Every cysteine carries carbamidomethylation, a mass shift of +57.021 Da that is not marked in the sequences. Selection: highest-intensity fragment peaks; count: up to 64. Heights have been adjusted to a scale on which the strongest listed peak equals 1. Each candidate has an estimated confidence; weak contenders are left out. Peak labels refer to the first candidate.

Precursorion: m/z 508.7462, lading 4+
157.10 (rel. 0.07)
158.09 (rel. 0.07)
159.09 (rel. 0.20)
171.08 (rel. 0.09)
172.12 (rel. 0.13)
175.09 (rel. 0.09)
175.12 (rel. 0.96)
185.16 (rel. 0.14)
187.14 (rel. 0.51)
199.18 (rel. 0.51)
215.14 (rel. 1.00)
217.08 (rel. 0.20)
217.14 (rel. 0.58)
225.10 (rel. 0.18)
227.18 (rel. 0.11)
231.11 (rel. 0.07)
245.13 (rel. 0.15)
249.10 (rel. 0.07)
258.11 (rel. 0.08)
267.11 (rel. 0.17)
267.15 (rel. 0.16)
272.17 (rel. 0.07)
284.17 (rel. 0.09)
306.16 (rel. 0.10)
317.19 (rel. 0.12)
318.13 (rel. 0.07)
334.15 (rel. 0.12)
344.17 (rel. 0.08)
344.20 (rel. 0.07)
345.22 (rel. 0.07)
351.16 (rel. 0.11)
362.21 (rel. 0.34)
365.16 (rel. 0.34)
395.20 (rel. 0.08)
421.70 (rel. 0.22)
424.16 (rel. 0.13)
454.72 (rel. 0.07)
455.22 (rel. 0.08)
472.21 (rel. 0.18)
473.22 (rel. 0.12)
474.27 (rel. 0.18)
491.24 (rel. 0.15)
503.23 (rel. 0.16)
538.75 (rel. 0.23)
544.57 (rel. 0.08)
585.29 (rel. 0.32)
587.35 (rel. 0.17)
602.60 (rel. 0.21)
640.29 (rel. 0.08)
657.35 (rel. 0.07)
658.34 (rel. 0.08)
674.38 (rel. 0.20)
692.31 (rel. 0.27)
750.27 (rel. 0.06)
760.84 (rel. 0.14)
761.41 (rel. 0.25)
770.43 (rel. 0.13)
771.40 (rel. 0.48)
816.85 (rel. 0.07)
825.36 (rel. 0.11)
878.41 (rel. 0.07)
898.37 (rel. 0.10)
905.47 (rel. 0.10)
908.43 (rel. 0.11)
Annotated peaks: [(158.09, "y1-NH3"), (159.09, "imm. W"), (175.12, "y1"), (199.18, "a2"), (227.18, "b2"), (454.72, "y6++"), (455.22, "y6++ isotope"), (472.21, "y3"), (585.29, "y4"), (602.60, "y14+++"), (640.29, "y15+++"), (692.31, "y10++"), (760.84, "y11++"), (816.85, "y12-NH3++"), (825.36, "y12++"), (908.43, "y6")]
Top candidate: LLGVEHSQMEHWLCHR
Confidence: high
PTMs: only the fixed ones
Elemental formula: C88H134N28O24S2
Calculated mass: 2030.9567 Da
Backbone bonds with an ion: 9 of 15
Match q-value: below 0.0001
Protein match: Unconventional myosin-Vb (MYO5B, Q9ULV0)
Residues: 364-379
Taxon: Homo sapiens

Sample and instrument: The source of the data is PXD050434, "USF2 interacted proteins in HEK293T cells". Biological source: Homo sapiens. Conditions of this sample: strain: HEK293T; material: cells; genotype: overexpression of GFP-USF2; treatment: GFP-Trap pull-down (bait GFP-USF2); extract: GFP-Trap eluate. Protein digestion was performed with trypsin. MS2 spectra: HCD, acquired on Orbitrap Exploris 240.